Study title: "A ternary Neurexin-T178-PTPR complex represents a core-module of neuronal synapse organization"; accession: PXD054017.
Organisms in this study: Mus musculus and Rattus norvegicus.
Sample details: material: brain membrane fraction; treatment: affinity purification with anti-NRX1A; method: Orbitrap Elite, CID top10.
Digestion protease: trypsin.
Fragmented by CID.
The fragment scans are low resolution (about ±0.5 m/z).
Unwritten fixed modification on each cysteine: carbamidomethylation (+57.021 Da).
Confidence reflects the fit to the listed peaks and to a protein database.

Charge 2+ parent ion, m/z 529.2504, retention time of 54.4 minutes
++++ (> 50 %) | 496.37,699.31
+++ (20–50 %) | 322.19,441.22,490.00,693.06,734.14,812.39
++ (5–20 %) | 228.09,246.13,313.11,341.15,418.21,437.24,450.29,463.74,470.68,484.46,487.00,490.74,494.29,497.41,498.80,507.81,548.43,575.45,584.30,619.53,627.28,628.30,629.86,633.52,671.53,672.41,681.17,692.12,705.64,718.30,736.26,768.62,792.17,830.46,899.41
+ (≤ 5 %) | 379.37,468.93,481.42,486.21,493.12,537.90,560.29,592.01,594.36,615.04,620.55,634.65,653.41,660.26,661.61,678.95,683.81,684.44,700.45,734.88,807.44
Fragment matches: y2+ (322.19), y3+ (437.24), y4+ (584.30), y5+ (699.31), y6+ (812.39), y7+ (899.41), b3+ (246.13), b7+ (736.26), y7-H2O++ (441.22), b3-H2O+ (228.09), b4-H2O+ (341.15), b7-H2O+ (718.30), y5+ iso1 (700.45)
Suggested sequence: TGSIS[Formyl]FDFR (prob. 0.90)
Mods: formylation on S5 | Calculated mass: 1056.4876 Da | Share of listed intensity explained: 39% | Bonds covered: 6 of 8 | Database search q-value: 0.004 | Neutral mass: 1056.486 Da